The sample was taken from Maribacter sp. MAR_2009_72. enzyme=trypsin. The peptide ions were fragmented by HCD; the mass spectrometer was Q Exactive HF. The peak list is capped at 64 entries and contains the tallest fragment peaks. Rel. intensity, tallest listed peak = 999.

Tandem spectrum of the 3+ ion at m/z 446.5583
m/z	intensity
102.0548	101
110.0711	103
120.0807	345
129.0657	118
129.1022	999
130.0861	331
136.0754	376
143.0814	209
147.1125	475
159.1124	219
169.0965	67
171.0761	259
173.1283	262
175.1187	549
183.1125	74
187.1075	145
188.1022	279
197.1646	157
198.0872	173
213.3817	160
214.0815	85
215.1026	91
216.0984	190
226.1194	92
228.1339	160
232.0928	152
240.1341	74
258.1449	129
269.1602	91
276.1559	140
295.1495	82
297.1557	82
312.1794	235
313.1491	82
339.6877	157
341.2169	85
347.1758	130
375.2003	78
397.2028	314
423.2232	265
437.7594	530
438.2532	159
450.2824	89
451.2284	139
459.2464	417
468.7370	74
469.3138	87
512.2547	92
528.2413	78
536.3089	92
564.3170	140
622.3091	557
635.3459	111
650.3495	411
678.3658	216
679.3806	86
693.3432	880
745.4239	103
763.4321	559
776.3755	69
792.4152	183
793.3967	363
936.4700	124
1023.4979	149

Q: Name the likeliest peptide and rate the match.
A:
1. NTVSGSVAYFHR, 99%

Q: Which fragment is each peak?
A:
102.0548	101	?
110.0711	103	imm(H)
120.0807	345	imm(F)
129.0657	118	?
129.1022	999	?
130.0861	331	?
136.0754	376	imm(Y)
143.0814	209	?
147.1125	475	?
159.1124	219	?
169.0965	67	?
171.0761	259	?
173.1283	262	?
175.1187	549	y1
183.1125	74	?
187.1075	145	?
188.1022	279	a2
197.1646	157	?
198.0872	173	b2-H2O
213.3817	160	?
214.0815	85	internal SGS-H2O
215.1026	91	?
216.0984	190	b2
226.1194	92	?
228.1339	160	?
232.0928	152	internal SGS
240.1341	74	internal SVA-H2O
258.1449	129	internal SVA
269.1602	91	?
276.1559	140	?
295.1495	82	y2-NH3
297.1557	82	b3-H2O
312.1794	235	y2
313.1491	82	?
339.6877	157	?
341.2169	85	?
347.1758	130	y5++
375.2003	78	?
397.2028	314	?
423.2232	265	?
437.7594	530	?
438.2532	159	?
450.2824	89	?
451.2284	139	?
459.2464	417	y3
468.7370	74	y8++
469.3138	87	?
512.2547	92	y9++
528.2413	78	b6-H2O
536.3089	92	?
564.3170	140	?
622.3091	557	y4
635.3459	111	?
650.3495	411	?
678.3658	216	?
679.3806	86	?
693.3432	880	y5
745.4239	103	?
763.4321	559	?
776.3755	69	?
792.4152	183	y6
793.3967	363	?
936.4700	124	y8
1023.4979	149	y9
Likely co-fragmented peptide: KLNIFEK (2+), giving y1 (147.1125); y2 (276.1559); y3 (423.2232); b4 (469.3138); y4 (536.3089); y5 (650.3495); b6 (745.4239); y6 (763.4321)